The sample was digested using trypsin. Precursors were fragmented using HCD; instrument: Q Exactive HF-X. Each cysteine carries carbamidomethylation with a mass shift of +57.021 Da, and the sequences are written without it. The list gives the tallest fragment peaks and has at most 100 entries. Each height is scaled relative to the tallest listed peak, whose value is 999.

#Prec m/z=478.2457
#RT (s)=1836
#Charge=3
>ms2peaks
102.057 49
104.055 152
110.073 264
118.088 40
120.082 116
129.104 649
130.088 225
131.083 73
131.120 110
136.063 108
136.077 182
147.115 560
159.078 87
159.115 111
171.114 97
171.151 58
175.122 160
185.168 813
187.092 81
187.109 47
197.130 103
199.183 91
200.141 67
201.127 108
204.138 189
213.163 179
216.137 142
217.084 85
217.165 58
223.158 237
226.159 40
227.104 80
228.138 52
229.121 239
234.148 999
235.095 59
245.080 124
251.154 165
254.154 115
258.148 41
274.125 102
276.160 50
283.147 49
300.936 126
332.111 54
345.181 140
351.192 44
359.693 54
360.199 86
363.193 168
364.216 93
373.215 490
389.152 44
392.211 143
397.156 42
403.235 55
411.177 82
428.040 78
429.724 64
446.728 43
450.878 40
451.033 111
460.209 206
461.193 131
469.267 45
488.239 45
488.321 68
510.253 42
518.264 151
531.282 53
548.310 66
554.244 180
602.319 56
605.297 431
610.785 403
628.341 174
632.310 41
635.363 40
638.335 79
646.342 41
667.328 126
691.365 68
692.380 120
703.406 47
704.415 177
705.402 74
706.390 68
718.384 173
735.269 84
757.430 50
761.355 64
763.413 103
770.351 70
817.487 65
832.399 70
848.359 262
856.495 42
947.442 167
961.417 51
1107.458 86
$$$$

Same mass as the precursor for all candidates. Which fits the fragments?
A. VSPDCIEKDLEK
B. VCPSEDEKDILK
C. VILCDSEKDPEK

VILCDSEKDPEK, candidate C. Counting the matched b and y ions gives 4 for A, 2 for B and 11 for C.

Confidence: 99%
Peak assignments: 185.168 [a2], 129.104 [y1-H2O], 147.115 [y1], 373.215 [y3], 610.785 [y10++], 130.088 [y1-NH3], 460.209 [int(DSEK)], 554.244 [y9++], 213.163 [b2], 947.442 [y8], 345.181 [int(SEK)], 667.328 [y11++], 1107.458 [y9], 276.160 [y2], 102.057 [immonium E], 187.109 [y3++], 488.239 [y4], 389.152 [int(LCD)], 258.148 [y2-H2O]